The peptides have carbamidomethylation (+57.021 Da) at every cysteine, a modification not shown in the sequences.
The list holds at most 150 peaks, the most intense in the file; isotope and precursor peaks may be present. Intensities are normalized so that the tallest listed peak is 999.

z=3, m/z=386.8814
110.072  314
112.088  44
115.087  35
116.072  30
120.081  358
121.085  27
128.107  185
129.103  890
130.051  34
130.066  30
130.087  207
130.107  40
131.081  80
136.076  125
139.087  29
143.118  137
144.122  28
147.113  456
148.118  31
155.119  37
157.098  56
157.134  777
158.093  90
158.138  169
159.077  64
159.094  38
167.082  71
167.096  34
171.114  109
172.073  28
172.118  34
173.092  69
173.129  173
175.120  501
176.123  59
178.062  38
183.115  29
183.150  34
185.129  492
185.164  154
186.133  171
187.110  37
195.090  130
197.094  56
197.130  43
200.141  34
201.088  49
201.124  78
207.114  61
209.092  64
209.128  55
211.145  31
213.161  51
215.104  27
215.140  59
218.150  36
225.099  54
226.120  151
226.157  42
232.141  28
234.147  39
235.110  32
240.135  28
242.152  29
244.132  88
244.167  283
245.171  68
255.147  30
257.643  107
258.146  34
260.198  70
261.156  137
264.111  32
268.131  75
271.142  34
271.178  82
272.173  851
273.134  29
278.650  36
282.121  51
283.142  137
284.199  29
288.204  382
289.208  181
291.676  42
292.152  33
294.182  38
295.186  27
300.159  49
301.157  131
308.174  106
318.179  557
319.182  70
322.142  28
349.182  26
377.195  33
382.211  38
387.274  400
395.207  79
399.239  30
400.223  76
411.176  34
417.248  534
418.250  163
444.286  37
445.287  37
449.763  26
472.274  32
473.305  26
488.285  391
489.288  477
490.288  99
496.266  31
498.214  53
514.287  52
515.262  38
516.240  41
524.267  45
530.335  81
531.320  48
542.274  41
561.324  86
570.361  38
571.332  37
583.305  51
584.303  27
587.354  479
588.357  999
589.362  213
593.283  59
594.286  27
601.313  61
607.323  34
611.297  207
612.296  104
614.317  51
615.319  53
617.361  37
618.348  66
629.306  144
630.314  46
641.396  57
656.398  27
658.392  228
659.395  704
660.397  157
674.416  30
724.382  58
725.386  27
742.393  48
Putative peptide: LGHSFSLVGNK
Confidence in the match: very high, 99%
PTMs: none
Molecular formula: C52H83N15O15
Monoisotopic mass: 1157.6193 Da
Error: +2.6 ppm
Species: Homo sapiens
Neutral mass: 1157.622 Da
Interpreted peaks: y1 = 147.113, y2 = 261.156, y2 2+ = 131.081, y3 = 318.179, y4 = 417.248, y4 2+ = 209.128, y5 = 530.335, y6 = 617.361, b2 = 171.114, b3 = 308.174, b4 = 395.207, b5 = 542.274, b6 = 629.306, b7 = 742.393, y1-H2O = 129.103, y1-NH3 = 130.087, y2-NH3 = 244.132, y4-H2O = 399.239, y4-NH3 = 400.223, b4-H2O = 377.195, b5-H2O = 524.267, b6-H2O = 611.297, b7-H2O = 724.382, a2 = 143.118, a6 = 601.313, int(GHS-H2O) = 264.111, int(VGN) = 271.142, int(GHS) = 282.121, int(SFS) = 322.142, immonium H = 110.072, immonium F = 120.081, immonium F isotope = 121.085, a2 isotope = 144.122, y1 isotope = 148.118, b2 isotope = 172.118, y3 isotope = 319.182, y4 isotope = 418.250, b6-H2O isotope = 612.296, b6 isotope = 630.314, b7-H2O isotope = 725.386

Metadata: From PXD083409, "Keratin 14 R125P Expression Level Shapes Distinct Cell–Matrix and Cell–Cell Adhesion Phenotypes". The biological material was derived from Homo sapiens. Conditions of this sample: material: integrin adhesion complexes from keratinocytes; time: 72 h culture; extract: DTBP-crosslinked integrin adhesion complex isolation, in-gel trypsin digestion. Digest: trypsin. Instrument for these spectra: Q Exactive HF.